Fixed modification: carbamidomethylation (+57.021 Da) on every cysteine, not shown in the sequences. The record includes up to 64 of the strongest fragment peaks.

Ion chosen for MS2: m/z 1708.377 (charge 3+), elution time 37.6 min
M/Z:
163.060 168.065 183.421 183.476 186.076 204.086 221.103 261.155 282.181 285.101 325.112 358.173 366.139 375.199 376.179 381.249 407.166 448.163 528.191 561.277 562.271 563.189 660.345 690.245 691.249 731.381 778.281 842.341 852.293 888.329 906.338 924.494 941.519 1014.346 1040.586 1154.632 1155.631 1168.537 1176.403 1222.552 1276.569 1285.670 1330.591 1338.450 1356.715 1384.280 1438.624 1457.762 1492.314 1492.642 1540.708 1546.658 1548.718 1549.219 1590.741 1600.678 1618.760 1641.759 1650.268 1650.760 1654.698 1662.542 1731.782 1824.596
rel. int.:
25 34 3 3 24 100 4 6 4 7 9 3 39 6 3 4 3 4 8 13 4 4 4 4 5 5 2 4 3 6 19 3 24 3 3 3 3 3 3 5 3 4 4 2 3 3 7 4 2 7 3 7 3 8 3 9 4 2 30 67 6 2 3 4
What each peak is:
261.155  y3
375.199  y4
561.277  y5
660.345  y6
731.381  y7
941.519  y9
1040.586  y10
1154.632  y11
1285.670  y12
1356.715  y13
1457.762  y14
285.101  b2
448.163  b3
563.189  b4
691.249  b5
778.281  b6
906.338  b7
358.173  y4-17
924.494  y9-17
221.103  b2-64
842.341  b7-64
888.329  b7-18
168.065  ox HexNAc-2H2O
186.076  ox HexNAc-H2O
204.086  ox HexNAc
366.139  ox HexHexNAc
528.191  ox Hex2HexNAc
1548.718  Y0(2+)
1650.268  Y1(2+)
282.181  int PIA
381.249  int VPIA
1155.631  y11 M+1
1549.219  Y0(2+) M+1
1650.760  Y1(2+) M+1
Assignment: M(ox)HYDQSQPPYYNVTAMNVPIAVWNGGK plus an N-glycan near 2027 Da; its composition is open (prob. 0.90)

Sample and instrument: The digesting enzyme was trypsin. Ions fragmented via HCD.